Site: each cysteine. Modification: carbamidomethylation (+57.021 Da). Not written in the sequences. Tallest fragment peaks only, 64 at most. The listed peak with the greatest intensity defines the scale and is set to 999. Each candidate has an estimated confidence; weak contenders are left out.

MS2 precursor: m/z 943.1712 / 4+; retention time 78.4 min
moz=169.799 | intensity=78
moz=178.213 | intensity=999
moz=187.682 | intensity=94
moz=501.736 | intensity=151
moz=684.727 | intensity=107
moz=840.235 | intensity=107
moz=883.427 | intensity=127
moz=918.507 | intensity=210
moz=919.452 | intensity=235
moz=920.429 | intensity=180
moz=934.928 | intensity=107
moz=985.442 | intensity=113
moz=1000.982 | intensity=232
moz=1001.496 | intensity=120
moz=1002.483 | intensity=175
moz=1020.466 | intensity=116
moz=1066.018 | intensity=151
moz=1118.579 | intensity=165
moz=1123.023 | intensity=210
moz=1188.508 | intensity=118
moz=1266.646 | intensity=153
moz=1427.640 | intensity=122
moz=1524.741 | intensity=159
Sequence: QHPPADSSVTMEDMNEYSNIEEFAEGSK[GG]INASK
Posterior probability: 0.50
Alternative assignments: QHPPADSSVTMEDMNEYSNIEEFAEGSKINASK[GG], probability 0.10
Too few site-determining ions to place the modification firmly.
Measured neutral mass: 3768.656 Da
Ions assigned for the leading candidate:
501.736 b10-H2O(2+)
918.507 y8
919.452 y16(2+)
1000.982 y17(2+)
1002.483 b10-H2O
1020.466 b10
1118.579 y10
1188.508 b21(2+)

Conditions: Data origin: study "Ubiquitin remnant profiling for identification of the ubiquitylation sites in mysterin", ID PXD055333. The sample was obtained from Homo sapiens. Experimental condition: strain: HEK293T; material: cells; extract: K-ε-GG ubiquitin remnant peptide enrichment. The proteins were cleaved with trypsin. Fragmentation: HCD; instrument: Orbitrap Fusion Lumos.